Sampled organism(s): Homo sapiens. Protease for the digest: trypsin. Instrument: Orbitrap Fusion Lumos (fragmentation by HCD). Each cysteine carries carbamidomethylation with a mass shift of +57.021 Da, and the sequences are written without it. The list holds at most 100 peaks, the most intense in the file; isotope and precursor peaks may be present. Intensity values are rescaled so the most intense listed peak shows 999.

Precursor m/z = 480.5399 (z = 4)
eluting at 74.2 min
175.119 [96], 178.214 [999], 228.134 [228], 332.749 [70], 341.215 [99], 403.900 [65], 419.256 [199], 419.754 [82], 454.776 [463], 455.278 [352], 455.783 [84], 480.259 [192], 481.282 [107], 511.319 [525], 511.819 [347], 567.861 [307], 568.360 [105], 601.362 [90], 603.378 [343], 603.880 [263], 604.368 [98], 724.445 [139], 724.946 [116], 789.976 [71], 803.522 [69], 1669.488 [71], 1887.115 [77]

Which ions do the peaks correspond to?
y_1 at 175.12 | b_2 at 228.13 | b_3 at 341.22 | y_8++ at 419.26 | y_8++ iso1 at 419.75 | y_9++ at 454.78 | y_9++ iso1 at 455.28 | y_9++ iso2 at 455.78 | y_10++ at 511.32 | y_10++ iso1 at 511.82 | y_11++ at 567.86 | y_11++ iso1 at 568.36 | y_12++ at 603.38 | y_12++ iso1 at 603.88 | y_13++ at 724.45 | y_13++ iso1 at 724.95 | y_14++ at 789.98

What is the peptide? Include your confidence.
VQLMK(gg)ALLAGPLRPAAR (confidence 0.99)